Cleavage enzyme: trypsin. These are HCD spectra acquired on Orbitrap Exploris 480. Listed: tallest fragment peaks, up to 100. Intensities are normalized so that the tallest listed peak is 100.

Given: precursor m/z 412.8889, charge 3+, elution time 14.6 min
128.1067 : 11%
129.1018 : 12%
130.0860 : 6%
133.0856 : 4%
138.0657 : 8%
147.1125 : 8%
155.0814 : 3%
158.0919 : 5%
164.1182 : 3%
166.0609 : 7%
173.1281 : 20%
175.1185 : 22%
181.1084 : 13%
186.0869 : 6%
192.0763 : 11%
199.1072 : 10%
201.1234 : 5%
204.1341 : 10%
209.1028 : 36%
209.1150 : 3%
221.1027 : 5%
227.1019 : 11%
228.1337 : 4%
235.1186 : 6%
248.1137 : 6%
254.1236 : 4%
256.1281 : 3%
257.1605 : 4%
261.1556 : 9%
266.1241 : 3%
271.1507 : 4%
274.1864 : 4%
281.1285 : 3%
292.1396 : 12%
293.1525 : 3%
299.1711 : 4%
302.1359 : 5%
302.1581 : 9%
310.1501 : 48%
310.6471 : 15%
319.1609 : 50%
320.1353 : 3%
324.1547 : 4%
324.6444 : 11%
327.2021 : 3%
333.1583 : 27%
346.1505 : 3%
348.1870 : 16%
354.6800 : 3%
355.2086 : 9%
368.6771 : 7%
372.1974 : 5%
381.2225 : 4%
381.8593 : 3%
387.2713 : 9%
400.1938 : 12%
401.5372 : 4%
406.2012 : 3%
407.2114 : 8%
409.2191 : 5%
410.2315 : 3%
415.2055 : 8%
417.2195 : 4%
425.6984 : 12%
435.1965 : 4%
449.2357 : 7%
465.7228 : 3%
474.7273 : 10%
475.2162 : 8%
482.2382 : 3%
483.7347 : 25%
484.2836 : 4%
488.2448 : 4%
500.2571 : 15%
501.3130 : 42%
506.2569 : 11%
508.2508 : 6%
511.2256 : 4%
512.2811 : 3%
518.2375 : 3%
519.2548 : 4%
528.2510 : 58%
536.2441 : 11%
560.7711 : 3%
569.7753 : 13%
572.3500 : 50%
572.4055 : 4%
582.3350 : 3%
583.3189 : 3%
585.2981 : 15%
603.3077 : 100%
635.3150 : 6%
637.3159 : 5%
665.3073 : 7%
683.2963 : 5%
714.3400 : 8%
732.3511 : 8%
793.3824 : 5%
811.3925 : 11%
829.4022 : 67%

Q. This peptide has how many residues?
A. It contains 10 residues.

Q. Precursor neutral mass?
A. That works out to 1235.645 Da: (m/z − 1.00728) × 3.

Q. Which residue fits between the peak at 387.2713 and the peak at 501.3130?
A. The peaks are 114.0417 apart, matching asparagine (N) with residue mass 114.0429.

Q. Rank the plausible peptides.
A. NREQHANLVR
Confidence in the match: firm, 99%
Also possible: -

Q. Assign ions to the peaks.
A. y1 = 175.1185; y2 = 274.1864; y3 = 387.2713; y4 = 501.3130; y5 = 572.3500; y6^2 = 355.2086; b2 = 271.1507; b3 = 400.1938; b4 = 528.2510; b5 = 665.3073; b5^2 = 333.1583; b6^2 = 368.6771; b7^2 = 425.6984; b8^2 = 482.2382; y1-17 = 158.0919; y2-17 = 257.1605; y4-17 = 484.2836; b2-17 = 254.1236; b4-17 = 511.2256; b5-18^2 = 324.1547; b5-17^2 = 324.6444; a3 = 372.1974; a4 = 500.2571; a5 = 637.3159; precursor-17^3 = 407.2114; internal ANL = 299.1711; internal NLV = 327.2021
Probable second peptide in the scan: VTAHPEPGTSGGK, charge 3, m/z 413.21; its peaks: y1 = 147.1125; b2 = 201.1234; y2 = 204.1341; y3 = 261.1556; y4 = 348.1870; b4 = 409.2191; y5 = 449.2357; y6 = 506.2569; y7 = 603.3077; b6 = 635.3150; y8 = 732.3511; y9 = 829.4022